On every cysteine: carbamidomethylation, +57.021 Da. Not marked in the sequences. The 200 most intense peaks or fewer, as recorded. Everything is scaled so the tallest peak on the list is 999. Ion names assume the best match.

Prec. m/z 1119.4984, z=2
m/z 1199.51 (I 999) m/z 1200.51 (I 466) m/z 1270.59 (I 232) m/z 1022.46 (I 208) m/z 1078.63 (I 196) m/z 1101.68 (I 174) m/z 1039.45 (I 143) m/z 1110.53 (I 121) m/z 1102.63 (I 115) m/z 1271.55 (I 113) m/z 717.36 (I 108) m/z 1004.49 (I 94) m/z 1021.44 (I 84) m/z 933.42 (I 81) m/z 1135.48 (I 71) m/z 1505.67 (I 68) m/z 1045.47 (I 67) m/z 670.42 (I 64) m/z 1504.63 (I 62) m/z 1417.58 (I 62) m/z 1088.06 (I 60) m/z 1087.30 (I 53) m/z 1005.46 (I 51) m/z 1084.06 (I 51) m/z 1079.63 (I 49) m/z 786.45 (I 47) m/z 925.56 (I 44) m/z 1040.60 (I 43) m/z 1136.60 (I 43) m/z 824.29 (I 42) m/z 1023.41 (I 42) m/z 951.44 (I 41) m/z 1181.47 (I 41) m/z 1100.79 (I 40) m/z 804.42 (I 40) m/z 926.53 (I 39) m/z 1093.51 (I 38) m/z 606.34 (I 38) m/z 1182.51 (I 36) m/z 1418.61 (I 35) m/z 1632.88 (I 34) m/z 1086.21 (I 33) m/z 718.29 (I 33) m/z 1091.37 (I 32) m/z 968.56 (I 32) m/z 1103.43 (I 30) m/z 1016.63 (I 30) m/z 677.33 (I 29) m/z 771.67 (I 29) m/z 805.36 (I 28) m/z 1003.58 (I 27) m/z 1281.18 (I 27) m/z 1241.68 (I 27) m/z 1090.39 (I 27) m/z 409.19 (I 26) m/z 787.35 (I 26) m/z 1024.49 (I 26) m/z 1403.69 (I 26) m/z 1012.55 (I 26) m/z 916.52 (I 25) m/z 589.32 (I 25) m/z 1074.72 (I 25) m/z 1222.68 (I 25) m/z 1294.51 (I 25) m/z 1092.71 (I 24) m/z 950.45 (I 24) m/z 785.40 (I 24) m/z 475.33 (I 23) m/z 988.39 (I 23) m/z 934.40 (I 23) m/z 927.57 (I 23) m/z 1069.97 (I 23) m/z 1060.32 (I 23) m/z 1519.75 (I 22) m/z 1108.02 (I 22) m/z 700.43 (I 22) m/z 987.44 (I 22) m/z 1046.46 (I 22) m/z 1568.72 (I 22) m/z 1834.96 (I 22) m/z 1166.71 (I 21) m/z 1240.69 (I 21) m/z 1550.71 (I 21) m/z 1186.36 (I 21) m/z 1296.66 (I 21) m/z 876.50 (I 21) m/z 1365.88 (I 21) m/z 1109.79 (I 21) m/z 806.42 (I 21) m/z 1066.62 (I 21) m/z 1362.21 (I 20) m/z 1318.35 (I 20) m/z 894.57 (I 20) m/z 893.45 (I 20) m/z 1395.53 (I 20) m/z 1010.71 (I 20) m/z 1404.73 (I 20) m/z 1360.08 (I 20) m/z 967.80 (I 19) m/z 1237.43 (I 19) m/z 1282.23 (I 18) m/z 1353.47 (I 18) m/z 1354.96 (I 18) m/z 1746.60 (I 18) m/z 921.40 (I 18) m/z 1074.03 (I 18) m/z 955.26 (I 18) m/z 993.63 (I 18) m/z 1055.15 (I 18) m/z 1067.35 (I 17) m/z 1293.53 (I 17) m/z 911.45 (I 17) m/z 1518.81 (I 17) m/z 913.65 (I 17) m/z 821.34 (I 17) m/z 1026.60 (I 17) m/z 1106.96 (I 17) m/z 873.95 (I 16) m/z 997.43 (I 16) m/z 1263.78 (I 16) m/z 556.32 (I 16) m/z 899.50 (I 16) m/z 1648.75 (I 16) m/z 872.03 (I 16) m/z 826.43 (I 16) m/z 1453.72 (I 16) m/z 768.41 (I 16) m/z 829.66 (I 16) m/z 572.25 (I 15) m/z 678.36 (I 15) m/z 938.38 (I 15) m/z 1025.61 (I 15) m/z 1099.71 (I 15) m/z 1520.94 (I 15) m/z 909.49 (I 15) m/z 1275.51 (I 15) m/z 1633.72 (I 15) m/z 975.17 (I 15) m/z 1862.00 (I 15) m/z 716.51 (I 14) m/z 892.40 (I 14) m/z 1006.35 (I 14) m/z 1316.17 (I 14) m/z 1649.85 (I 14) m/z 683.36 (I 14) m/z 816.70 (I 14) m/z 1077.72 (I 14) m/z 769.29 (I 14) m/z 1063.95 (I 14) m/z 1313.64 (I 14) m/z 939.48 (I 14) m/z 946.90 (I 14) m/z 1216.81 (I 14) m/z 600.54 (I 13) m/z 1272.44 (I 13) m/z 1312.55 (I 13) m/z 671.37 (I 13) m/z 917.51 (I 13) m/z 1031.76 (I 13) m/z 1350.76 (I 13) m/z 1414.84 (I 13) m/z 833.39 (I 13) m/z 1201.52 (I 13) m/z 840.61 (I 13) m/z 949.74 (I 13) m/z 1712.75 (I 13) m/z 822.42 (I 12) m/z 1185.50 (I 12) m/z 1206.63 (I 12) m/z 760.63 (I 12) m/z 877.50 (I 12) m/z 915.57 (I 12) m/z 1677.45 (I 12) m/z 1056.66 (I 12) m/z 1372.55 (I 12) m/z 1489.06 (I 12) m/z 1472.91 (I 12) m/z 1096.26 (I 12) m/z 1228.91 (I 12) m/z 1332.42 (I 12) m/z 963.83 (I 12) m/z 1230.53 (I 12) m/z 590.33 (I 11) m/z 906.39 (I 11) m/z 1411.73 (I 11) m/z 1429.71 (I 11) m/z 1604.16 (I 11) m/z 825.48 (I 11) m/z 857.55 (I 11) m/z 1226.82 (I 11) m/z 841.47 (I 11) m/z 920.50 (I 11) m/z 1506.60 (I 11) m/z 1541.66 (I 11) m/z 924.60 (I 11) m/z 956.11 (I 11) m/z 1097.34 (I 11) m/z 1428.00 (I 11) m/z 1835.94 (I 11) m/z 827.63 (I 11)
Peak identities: 409.19: y3 +SM(ox)R, 670.42: y5 +NF, 785.40: y6 +D, 1045.47: y8 +PY, 1199.51: y10 +PG, 1270.59: y11 +A, 1417.58: y12 +F, 1504.63: y13 +S, 606.34: b5, 968.56: b8 +QSF, 1039.45: b9 +A, 1568.72: b14, 1181.47: y10-H2O, 475.33: b4-NH3, 589.32: b5-NH3, 717.36: b6-NH3, 804.42: b7-NH3, 950.45: b8-H2O, 951.44: b8-NH3, 1021.44: b9-H2O, 1022.46: b9-NH3, 1550.71: b14-H2O, 1110.53: parent-H2O++, 590.33: b5-NH3 M+1, 671.37: y5 M+1, 718.29: b6-NH3 M+1, 1023.41: b9-NH3 M+1, 1040.60: b9 M+1, 1046.46: y8 M+1, 1200.51: y10 M+1, 1271.55: y11 M+1, 1418.61: y12 M+1, 1505.67: y13 M+1
Shortlist:
* QSLYNQSFAPGPYDNFSM(ox)R, 99%
Modifications: oxidation on M18; Molecular formula: C99H140N26O32S; Calculated mass: 2236.9848 Da; Precursor error: -1.1 ppm; Intensity explained: 46%; Cleavages seen: 9 of 18; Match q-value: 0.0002; Neutral mass: 2236.982 Da

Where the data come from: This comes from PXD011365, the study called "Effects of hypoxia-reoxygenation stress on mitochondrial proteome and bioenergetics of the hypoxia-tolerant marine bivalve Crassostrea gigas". The sample under study is from Magallana gigas. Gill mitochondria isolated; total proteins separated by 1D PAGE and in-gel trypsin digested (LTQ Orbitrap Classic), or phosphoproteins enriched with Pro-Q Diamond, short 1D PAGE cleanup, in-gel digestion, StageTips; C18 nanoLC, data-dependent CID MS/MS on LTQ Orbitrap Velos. Experimental condition: material: gill mitochondria; extract: phosphoprotein-enriched mitochondrial proteins. Protease used: trypsin. Fragment m/z values are accurate only to about 0.5.